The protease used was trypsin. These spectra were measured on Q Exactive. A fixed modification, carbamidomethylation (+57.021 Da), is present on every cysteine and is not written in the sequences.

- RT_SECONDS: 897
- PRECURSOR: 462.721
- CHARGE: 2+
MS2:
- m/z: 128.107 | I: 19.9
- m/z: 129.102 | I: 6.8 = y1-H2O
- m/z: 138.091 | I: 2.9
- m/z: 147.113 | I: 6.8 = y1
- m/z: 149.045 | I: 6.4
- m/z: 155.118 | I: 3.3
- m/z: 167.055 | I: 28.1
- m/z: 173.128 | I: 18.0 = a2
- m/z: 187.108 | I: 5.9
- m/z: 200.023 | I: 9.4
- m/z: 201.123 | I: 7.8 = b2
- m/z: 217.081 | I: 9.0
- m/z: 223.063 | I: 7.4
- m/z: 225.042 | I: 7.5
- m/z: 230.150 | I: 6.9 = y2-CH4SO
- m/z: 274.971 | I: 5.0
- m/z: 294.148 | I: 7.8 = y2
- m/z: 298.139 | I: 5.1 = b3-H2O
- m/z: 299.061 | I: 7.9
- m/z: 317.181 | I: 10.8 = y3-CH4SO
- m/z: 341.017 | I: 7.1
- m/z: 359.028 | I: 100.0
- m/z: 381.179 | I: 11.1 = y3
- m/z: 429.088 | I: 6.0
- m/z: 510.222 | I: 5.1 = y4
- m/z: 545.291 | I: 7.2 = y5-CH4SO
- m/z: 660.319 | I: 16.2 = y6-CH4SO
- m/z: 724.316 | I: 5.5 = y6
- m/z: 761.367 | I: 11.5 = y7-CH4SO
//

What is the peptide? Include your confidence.
#1 VTDVESM[Oxidation]K [99%]

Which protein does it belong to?
Phospholipase B-like (PLBD1, A0A9L0S1D6), residues 445 to 452.

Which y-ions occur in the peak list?
y1, y2, y3, y4 and y6.

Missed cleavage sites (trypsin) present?
None present.

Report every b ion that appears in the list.
b2.